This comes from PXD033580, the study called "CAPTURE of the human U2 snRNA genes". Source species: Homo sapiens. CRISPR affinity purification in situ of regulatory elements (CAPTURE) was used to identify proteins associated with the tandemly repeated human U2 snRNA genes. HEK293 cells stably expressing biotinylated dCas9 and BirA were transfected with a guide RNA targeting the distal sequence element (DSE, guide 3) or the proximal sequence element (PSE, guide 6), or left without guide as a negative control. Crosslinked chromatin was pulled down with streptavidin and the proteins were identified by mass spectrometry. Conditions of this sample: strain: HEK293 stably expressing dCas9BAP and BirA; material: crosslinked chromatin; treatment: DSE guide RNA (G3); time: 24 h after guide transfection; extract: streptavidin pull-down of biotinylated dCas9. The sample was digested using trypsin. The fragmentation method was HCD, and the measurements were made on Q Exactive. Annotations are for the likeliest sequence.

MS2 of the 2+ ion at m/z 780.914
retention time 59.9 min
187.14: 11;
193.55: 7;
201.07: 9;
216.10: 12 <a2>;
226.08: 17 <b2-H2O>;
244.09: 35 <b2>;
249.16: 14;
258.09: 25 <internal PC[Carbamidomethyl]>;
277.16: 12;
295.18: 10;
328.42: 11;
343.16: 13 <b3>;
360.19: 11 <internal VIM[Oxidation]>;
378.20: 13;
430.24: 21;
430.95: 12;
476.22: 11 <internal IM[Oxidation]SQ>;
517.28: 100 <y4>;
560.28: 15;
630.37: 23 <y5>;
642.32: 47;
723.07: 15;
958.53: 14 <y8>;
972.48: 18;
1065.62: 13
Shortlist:
* ENVIM[Oxidation]SQILPC[Carbamidomethyl]IK, 0.90
Molecular formula: C67H117N17O21S2
Backbone bonds with an ion: 5 of 12
Protein match: Serine/threonine-protein phosphatase 2A 65 kDa regulatory subunit A alpha isoform (PPP2R1A, P30153)
Position in protein: 319-331